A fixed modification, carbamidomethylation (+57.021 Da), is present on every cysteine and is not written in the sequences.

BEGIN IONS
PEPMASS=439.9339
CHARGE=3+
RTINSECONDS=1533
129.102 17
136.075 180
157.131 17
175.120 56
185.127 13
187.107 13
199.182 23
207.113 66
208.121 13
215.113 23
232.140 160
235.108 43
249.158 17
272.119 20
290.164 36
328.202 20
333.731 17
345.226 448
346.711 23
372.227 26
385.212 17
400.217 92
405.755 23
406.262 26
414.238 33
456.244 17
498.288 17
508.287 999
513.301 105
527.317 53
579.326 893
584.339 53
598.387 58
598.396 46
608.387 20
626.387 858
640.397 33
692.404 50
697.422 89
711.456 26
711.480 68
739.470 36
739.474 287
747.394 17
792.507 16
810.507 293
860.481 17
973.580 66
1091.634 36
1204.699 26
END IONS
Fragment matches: 175.12 y1 +R; 232.14 y2 +G; 345.23 y3 +L; 508.29 y4 +Y; 579.33 y5 +A; 290.16 y5^2; 692.40 y6 +L; 346.71 y6^2; 1091.63 y10; 1204.70 y11 +L; 527.32 b5; 626.39 b6 +V; 739.47 b7 +L; 810.51 b8 +A; 405.76 b8^2; 973.58 b9 +Y; 215.11 y2-NH3; 328.20 y3-NH3; 608.39 b6-H2O; 792.51 b8-H2O; 199.18 a2; 598.39 a6; 711.48 a7; 185.13 internal LA; 207.11 internal AY-CO; 235.11 internal AY; 400.22 internal KGDV; 136.08 immonium Y
Best hit: LLKGDVLAYLGR (confidence 99%)
PTMs: none | Monoisotopic mass: 1316.7816 Da | Intensity explained: 84% | Observed mass: 1316.780 Da | Order not fixed by the main ion series: K3-D5

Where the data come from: Conditions of this sample: organism: Schwanniomyces etchellsii; strain: CECT 11406; material: yeast cells. The enzyme used for digestion was trypsin. These spectra were measured on TripleTOF 6600+.